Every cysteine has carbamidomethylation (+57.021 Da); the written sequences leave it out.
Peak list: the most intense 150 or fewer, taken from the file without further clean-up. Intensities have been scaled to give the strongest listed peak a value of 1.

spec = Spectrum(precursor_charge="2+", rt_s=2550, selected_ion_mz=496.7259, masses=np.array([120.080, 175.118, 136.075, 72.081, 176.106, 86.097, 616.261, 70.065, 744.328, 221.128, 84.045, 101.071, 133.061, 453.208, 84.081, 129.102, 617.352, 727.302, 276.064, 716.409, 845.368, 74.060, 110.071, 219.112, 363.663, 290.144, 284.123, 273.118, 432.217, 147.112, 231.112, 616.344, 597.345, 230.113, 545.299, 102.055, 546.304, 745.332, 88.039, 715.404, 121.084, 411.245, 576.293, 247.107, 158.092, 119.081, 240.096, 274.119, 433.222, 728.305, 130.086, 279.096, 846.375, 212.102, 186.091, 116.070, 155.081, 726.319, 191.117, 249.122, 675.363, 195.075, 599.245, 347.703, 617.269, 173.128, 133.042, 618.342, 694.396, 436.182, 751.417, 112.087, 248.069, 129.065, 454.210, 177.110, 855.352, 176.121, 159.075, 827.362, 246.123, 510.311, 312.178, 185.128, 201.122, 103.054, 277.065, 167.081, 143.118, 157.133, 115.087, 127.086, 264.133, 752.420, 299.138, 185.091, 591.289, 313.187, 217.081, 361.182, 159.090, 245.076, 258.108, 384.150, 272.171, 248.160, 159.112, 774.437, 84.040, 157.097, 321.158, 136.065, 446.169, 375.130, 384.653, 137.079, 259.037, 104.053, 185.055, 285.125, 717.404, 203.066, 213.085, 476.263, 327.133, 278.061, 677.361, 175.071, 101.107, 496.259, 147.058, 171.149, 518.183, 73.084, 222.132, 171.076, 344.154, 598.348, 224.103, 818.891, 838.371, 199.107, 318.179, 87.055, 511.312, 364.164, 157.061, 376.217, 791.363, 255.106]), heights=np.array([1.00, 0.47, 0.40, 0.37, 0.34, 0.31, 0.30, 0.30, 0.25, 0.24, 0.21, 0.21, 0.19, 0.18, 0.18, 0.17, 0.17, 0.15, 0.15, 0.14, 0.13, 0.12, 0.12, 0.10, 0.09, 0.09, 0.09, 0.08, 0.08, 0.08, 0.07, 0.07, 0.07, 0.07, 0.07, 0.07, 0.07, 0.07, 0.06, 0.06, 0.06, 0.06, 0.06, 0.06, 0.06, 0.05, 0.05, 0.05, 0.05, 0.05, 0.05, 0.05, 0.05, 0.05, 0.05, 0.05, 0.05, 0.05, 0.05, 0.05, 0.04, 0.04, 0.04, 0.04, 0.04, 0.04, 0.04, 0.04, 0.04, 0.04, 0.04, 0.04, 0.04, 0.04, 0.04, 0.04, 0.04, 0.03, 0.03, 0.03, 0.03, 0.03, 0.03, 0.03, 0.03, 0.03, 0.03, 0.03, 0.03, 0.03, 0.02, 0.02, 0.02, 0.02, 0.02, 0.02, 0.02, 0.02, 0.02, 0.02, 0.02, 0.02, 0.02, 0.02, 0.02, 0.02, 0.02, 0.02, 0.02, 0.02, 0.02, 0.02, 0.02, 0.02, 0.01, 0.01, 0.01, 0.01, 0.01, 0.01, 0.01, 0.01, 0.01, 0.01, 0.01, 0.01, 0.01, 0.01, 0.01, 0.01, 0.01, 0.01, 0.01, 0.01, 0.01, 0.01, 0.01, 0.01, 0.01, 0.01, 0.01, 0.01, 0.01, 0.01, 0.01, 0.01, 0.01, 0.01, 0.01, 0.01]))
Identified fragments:
- 175.12: y1 +R
- 290.14: y2 +D
- 453.21: y3 +Y
- 744.33: y5 +QY
- 845.37: y6 +T
- 249.12: b2 +FT
- 158.09: y1-NH3
- 273.12: y2-NH3
- 436.18: y3-NH3
- 599.25: y4-NH3
- 726.32: y5-H2O
- 727.30: y5-NH3
- 363.66: y5-H2O(2+)
- 827.36: y6-H2O
- 231.11: b2-H2O
- 221.13: a2
- 212.10: TQ-H2O internal
- 230.11: TQ internal
- 279.10: YD internal
- 299.14: YY-CO internal
- 327.13: YY internal
- 74.06: T immonium
- 84.05: Q-NH3 immonium
- 88.04: D immonium
- 101.07: Q immonium
- 112.09: R-NH3 immonium
- 120.08: F immonium
- 136.08: Y immonium
- 121.08: F immonium M+1
- 137.08: Y immonium M+1
- 176.12: y1 M+1
- 222.13: a2 M+1
- 364.16: y5-H2O(2+) M+1
- 454.21: y3 M+1
- 728.31: y5-NH3 M+1
- 745.33: y5 M+1
- 846.38: y6 M+1
Interpretation: FTQYYDR
Confidence: 0.99
Alternative assignments: nothing close
PTMs: none | Elemental formula: C46H61N11O14 | Monoisotopic mass: 991.4399 Da | Precursor mass error: -2.7 ppm | Share of listed intensity explained: 45% | Bonds covered: 5 of 6 | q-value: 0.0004 | Protein's organism: Mytilus edulis | Measured neutral mass: 991.437 Da

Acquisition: The sample was taken from Mytilus edulis. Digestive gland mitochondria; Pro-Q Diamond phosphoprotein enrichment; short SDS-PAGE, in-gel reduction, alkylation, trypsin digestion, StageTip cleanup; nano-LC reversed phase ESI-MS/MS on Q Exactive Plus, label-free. Recorded for this sample: material: digestive gland mitochondria; extract: phosphoprotein enrichment; treatment: hypoxia-reoxygenation (10 min anoxia, 15 min reoxygenation). Proteins were digested with trypsin.